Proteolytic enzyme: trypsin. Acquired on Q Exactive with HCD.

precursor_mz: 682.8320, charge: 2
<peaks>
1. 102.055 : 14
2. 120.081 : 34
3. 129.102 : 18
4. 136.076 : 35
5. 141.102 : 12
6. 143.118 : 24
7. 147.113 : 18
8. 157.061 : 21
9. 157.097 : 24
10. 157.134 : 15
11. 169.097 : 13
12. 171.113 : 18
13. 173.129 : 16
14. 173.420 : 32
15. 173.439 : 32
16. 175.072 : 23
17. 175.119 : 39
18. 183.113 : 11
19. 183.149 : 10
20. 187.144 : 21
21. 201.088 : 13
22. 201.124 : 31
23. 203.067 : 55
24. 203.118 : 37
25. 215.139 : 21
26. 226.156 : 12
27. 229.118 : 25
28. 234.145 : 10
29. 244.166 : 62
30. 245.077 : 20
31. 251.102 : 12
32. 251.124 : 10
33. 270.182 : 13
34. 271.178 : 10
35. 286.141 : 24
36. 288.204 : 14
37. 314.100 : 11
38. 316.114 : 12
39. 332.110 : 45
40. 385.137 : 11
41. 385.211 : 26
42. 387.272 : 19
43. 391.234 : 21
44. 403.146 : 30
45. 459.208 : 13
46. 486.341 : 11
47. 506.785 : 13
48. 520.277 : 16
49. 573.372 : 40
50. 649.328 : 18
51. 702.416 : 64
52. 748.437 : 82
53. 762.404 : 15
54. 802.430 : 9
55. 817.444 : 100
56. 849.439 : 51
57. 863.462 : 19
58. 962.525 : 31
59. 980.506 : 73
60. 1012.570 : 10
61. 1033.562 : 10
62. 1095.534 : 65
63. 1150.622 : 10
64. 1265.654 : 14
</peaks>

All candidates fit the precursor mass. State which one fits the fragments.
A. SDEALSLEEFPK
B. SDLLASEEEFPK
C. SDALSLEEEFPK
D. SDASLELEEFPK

Choice A, SDEALSLEEFPK.

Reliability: secure
Ions assigned: y2 at 244.166; b2 at 203.067; y7 at 849.439; b3 at 332.110; imm F at 120.081; y8 at 962.525; b4 at 403.146; a2 at 175.072; y3 at 391.234; y1 at 147.113; y1-H2O at 129.102; y5 at 649.328; y4 at 520.277; y6 at 762.404; imm E at 102.055; int. SLEE at 459.208; y2-H2O at 226.156; int. DEA at 316.114; b3-H2O at 314.100; b4-H2O at 385.137; y9 at 1033.562